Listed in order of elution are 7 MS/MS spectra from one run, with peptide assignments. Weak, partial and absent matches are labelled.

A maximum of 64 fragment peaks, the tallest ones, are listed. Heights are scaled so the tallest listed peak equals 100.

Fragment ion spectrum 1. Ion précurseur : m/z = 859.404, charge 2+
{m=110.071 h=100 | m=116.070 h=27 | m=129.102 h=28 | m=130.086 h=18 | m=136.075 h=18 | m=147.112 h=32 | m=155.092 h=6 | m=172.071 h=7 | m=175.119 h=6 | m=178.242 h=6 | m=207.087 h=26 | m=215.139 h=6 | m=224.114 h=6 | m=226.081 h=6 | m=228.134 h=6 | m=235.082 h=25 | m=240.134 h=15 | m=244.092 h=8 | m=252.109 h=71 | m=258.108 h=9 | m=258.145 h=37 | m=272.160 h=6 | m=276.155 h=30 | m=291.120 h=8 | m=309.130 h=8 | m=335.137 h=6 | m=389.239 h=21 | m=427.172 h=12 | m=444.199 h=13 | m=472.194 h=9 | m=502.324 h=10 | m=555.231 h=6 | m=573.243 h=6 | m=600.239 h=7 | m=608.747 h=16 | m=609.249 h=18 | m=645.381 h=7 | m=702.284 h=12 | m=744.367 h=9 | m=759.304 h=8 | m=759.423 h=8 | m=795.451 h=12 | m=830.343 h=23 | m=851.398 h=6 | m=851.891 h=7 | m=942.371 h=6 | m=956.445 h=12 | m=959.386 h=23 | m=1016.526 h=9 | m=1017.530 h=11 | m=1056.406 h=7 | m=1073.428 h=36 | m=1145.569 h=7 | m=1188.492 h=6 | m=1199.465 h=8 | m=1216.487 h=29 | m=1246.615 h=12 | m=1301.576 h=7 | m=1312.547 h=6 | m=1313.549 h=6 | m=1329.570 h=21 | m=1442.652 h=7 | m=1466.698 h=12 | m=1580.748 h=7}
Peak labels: y1 = 147.112, y2 = 276.155, y3 = 389.239, y4 = 502.324, y5 = 645.381, y6 = 759.423, y9 = 1016.526, y10 = 1145.569, y11 = 1246.615, y13 = 1466.698, y14 = 1580.748, b2 = 252.109, b3 = 309.130, b4 = 472.194, b5 = 573.243, b6 = 702.284, b7 = 759.304, b8 = 830.343, b9 = 959.386, b10 = 1073.428, b11 = 1216.487, b11 2+ = 608.747, b12 = 1329.570, b13 = 1442.652, y1-H2O = 129.102, y1-NH3 = 130.086, y2-H2O = 258.145, b2-NH3 = 235.082, b3-H2O = 291.120, b5-H2O = 555.231, b10-NH3 = 1056.406, b11-NH3 = 1199.465, b11-NH3 2+ = 600.239, b12-NH3 = 1312.547, a2 = 224.114, a4 = 444.199, a11 = 1188.492, a12 = 1301.576, internal-NG = 172.071, internal-EN-H2O = 226.081, internal-EN = 244.092, internal-NE[Methyl] = 258.108, internal-NGY = 335.137, H immonium = 110.071, Y immonium = 136.075, b11 2+ isotope = 609.249, y9 isotope = 1017.530, b12-NH3 isotope = 1313.549
Best match: HNGYTEGAENE[Methyl]LIEK
Confidence: probable

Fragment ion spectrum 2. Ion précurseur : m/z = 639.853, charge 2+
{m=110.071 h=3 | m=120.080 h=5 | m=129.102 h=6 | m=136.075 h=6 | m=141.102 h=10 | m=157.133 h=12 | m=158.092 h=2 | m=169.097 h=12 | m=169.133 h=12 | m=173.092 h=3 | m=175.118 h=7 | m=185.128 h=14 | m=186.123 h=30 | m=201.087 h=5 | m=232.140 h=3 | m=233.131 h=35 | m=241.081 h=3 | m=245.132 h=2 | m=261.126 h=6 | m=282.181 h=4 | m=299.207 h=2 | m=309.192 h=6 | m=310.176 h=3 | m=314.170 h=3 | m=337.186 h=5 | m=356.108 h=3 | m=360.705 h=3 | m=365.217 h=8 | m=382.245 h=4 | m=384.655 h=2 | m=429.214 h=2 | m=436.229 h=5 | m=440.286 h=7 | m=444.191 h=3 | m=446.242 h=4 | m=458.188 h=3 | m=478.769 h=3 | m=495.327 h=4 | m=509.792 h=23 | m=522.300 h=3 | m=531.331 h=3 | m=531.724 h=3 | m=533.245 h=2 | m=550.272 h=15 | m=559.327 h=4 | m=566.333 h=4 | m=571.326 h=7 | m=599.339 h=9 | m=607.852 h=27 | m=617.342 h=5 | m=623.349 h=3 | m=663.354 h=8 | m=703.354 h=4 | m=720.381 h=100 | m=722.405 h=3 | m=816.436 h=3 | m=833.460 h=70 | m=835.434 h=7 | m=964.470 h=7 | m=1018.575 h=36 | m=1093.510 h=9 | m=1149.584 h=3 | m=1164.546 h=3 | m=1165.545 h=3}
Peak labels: y1 = 175.118, y2 = 232.140, y4 = 436.229, y5 = 550.272, y6 = 663.354, y7 = 720.381, y8 = 833.460, y9 = 1018.575, y9 2+ = 509.792, y10 2+ = 566.333, b2 = 261.126, b3 = 446.242, b4 = 559.327, b6 2+ = 365.217, y1-NH3 = 158.092, y5-NH3 = 533.245, y7-NH3 = 703.354, y8-NH3 = 816.436, b3-CH4SO = 382.245, b3-NH3 = 429.214, b4-CH4SO = 495.327, a2 = 233.131, a4 = 531.331, parent-CH4SO 2+ = 607.852, internal-IK[Carbamidomethyl] = 299.207, F immonium = 120.080
Best match: M[Oxidation]IK[Carbamidomethyl]IGINGFGR
Confidence: probable

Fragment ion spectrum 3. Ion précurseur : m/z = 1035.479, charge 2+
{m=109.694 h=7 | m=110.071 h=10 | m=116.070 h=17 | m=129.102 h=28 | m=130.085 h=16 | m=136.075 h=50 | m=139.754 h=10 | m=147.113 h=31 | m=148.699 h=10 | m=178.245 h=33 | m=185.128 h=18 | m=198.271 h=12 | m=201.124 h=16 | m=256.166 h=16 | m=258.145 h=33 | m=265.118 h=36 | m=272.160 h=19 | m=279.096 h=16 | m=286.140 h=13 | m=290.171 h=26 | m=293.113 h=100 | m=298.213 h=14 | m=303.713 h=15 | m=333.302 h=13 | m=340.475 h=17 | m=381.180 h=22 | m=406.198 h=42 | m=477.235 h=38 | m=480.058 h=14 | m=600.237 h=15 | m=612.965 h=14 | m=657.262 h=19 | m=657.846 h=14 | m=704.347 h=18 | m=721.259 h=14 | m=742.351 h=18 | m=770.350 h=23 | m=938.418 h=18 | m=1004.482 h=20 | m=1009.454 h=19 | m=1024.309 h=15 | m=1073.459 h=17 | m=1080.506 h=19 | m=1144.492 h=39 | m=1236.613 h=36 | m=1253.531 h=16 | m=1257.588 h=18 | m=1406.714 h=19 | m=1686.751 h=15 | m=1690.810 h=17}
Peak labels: y1 = 147.113, y2 = 290.171, y6 = 704.347, y11 = 1236.613, y13 = 1406.714, y15 = 1690.810, b2 = 279.096, b6 = 721.259, b11 = 1253.531, y1-H2O = 129.102, y1-NH3 = 130.085, y2-H2O = 272.160, b5-CH4SO = 600.237, b6-CH4SO = 657.262, b7-CH4SO = 770.350, internal-ADV = 286.140, H immonium = 110.071, Y immonium = 136.075
Best match: YDTM[Oxidation]HGIFNGTIEADVE[Methyl]K
Confidence: favoured
Also possible: YDTMH[Oxidation]GIFNGTIEADVE[Methyl]K - outside chance

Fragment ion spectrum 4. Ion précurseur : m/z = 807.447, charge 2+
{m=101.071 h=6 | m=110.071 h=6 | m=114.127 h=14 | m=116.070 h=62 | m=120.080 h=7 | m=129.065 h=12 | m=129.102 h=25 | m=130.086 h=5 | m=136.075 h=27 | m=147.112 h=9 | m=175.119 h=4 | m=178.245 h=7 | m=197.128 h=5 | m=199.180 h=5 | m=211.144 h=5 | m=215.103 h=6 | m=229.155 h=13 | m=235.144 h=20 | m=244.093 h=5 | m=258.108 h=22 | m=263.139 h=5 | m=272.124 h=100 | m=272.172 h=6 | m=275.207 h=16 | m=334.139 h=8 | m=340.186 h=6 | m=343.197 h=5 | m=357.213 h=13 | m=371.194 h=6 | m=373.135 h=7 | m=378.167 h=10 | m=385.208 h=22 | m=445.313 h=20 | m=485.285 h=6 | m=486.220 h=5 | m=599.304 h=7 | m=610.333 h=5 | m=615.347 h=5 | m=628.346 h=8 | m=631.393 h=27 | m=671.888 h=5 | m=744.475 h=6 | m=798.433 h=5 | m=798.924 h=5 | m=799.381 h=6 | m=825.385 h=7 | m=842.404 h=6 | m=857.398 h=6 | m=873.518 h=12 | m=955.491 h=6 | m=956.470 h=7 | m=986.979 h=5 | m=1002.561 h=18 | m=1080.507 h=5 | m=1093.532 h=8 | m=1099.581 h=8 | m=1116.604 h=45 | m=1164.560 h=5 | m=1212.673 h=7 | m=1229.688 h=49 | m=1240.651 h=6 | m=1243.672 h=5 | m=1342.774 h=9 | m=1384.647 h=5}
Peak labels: y1 = 147.112, y2 = 275.207, y4 = 445.313, y5 = 631.393, y6 = 744.475, y7 = 873.518, y8 = 1002.561, y9 = 1116.604, y10 = 1229.688, y10 2+ = 615.347, y11 = 1342.774, y11 2+ = 671.888, b2 = 129.065, b3 = 272.124, b4 = 385.208, y1-H2O = 129.102, y1-NH3 = 130.086, y9-NH3 = 1099.581, a2 = 101.071, a4 = 357.213, internal-AE[Methyl] = 215.103, internal-NE = 244.093, internal-NEE = 373.135, internal-WGLK = 485.285, internal-LNEE = 486.220
Best match: GAE[Methyl]ILNEEIWGLKK
Confidence: probable

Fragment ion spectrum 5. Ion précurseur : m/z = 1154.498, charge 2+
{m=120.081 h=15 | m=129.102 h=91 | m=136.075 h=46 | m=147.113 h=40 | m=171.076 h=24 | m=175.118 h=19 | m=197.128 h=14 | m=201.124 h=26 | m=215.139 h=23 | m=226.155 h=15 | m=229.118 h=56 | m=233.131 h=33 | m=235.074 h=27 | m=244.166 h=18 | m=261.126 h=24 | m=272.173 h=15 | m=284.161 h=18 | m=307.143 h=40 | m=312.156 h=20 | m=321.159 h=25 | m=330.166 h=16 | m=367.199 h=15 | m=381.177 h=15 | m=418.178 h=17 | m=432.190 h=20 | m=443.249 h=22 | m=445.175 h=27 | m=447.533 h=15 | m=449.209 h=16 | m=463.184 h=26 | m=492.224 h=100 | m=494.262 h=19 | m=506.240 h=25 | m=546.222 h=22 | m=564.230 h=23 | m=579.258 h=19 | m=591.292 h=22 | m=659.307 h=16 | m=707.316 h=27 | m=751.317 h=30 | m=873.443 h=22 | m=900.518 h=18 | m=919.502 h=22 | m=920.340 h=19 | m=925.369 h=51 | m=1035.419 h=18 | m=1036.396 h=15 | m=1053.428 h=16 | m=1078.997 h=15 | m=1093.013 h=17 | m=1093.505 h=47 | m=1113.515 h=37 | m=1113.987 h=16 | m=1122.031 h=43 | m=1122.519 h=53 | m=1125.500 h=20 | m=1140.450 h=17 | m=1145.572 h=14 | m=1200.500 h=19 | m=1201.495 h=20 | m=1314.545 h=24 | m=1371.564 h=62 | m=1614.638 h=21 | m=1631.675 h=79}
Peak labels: y1 = 147.113, y2 = 307.143, y4 = 492.224, y5 = 591.292, y6 = 751.317, y7 = 925.369, y8 = 1053.428, y9 = 1200.500, y10 = 1314.545, y11 = 1371.564, y13 = 1631.675, b2 = 229.118, b4 = 443.249, y1-H2O = 129.102, y3-NH3 = 418.178, y8-NH3 = 1036.396, y13-NH3 = 1614.638, b6-H2O = 659.307, a2 = 201.124, internal-LT-H2O = 197.128, internal-LT = 215.139, internal-SM[Oxidation] = 235.074, internal-PY = 261.126, internal-DLT-H2O = 312.156, internal-DLT = 330.166, internal-PYGN = 432.190, internal-LTSM[Oxidation] = 449.209, internal-PYGNF = 579.258, internal-PYGNFQ = 707.316, F immonium = 120.081, Y immonium = 136.075, y9 isotope = 1201.495
Best match: LDLTSM[Oxidation]PYGNFQC[Propionamide]C[Carbamidomethyl]VGQC[Carbamidomethyl]K
Confidence: probable

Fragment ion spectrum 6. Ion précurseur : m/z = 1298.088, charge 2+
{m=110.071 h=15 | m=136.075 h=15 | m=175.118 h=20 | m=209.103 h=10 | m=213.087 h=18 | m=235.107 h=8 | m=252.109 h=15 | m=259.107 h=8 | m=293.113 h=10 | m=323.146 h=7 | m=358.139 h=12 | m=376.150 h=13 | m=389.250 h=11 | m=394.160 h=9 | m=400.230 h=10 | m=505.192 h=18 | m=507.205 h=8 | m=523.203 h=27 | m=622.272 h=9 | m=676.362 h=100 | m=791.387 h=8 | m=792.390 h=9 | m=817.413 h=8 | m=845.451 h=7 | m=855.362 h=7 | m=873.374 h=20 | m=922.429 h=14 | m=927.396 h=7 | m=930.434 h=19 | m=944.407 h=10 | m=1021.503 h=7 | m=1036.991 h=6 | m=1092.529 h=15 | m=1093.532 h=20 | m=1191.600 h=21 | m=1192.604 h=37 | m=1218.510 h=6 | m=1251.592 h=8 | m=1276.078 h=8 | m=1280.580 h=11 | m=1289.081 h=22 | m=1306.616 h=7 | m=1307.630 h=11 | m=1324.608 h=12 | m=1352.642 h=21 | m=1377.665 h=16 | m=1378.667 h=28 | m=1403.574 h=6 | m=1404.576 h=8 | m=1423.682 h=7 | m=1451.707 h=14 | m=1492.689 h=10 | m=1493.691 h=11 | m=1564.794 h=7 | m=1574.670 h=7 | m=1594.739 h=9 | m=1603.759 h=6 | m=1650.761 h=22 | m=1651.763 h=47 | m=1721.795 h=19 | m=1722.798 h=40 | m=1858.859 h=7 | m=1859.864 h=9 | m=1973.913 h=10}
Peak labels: y1 = 175.118, y3 = 389.250, y6 = 676.362, y7 = 791.387, y8 = 922.429, y9 = 1021.503, y10 = 1092.529, y11 = 1191.600, y13 = 1377.665, y14 = 1492.689, y16 = 1650.761, b11 = 1218.510, b13 = 1404.576, b15 = 1574.670, b8-H2O = 927.396, parent-H2O 2+ = 1289.081, H immonium = 110.071, Y immonium = 136.075, y7 isotope = 792.390, y10 isotope = 1093.532, y14 isotope = 1493.691
Best match: [Carbamyl]-ASYEVNHTGTDADVAVMDGTELTR
Confidence: uncertain

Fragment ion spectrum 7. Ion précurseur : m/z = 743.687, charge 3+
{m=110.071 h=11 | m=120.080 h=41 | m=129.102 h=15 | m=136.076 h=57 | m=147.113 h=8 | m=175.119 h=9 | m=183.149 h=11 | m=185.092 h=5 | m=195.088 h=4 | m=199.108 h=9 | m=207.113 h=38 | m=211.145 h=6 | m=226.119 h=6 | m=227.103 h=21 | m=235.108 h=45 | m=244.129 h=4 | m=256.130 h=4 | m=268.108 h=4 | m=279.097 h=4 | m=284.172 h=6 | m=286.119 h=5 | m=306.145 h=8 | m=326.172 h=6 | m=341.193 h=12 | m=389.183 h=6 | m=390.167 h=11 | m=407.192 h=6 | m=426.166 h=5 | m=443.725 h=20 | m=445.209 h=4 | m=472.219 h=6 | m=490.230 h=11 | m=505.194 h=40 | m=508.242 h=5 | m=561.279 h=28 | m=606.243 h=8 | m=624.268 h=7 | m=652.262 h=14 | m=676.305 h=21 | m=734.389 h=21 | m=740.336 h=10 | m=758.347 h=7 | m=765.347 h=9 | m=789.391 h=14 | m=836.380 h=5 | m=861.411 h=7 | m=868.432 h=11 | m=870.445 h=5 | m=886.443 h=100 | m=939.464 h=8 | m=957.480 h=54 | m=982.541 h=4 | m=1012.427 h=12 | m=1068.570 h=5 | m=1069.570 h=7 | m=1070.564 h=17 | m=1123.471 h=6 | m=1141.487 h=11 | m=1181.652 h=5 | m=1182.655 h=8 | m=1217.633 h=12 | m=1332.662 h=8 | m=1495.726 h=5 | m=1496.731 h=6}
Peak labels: none made
Best match: unassigned

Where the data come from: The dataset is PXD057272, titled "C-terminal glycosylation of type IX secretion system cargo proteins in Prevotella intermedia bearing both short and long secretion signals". Material from Prevotella intermedia ATCC 25611 = DSM 20706 was analysed. Recorded for this sample: strain: ATCC 25611; medium: brain-heart infusion and tryptic soy broth with hemin, vitamin K and cysteine; time: 24 h growth. Protease used: trypsin. Mass spectrometer: Orbitrap Fusion Lumos.